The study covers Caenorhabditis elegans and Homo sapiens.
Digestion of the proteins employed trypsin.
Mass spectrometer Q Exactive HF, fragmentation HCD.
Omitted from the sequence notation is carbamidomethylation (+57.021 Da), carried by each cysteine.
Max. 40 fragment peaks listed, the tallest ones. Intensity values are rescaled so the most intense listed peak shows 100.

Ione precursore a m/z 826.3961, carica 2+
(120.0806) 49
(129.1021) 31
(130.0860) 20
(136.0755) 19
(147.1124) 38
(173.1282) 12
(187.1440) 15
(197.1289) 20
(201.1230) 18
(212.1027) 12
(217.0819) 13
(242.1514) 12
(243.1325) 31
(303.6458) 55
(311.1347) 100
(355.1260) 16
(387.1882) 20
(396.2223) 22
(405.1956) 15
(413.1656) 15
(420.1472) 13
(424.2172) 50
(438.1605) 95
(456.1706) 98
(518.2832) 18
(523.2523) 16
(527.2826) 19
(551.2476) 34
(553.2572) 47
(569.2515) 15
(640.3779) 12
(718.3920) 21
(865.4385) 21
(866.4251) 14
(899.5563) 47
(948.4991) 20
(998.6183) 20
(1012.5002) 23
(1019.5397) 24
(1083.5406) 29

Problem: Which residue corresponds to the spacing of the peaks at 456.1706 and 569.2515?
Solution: Here the gap is 113.0809, a match for leucine or isoleucine (L/I) with its residue mass of 113.0841.

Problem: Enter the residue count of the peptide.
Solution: Residues: 15.

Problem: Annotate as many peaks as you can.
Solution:
m/z 147.1124: y1
m/z 405.1956: y3
m/z 518.2832: y4
m/z 718.3920: y6
m/z 865.4385: y7
m/z 1012.5002: y8
m/z 1083.5406: y9
m/z 355.1260: b4
m/z 456.1706: b5
m/z 569.2515: b6
m/z 129.1021: y1-H2O
m/z 130.0860: y1-NH3
m/z 387.1882: y3-H2O
m/z 424.2172: y7-H2O^2+
m/z 948.4991: y8-CH4SO
m/z 1019.5397: y9-CH4SO
m/z 438.1605: b5-H2O
m/z 551.2476: b6-H2O
m/z 212.1027: a3
m/z 173.1282: SL-CO internal
m/z 201.1230: SL internal
m/z 217.0819: DT internal
m/z 243.1325: LE internal
m/z 120.0806: imm. F

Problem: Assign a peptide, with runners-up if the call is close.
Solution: (-17.03)-QGADTLAFM(+15.99)SLLEEK, almost certain, 99%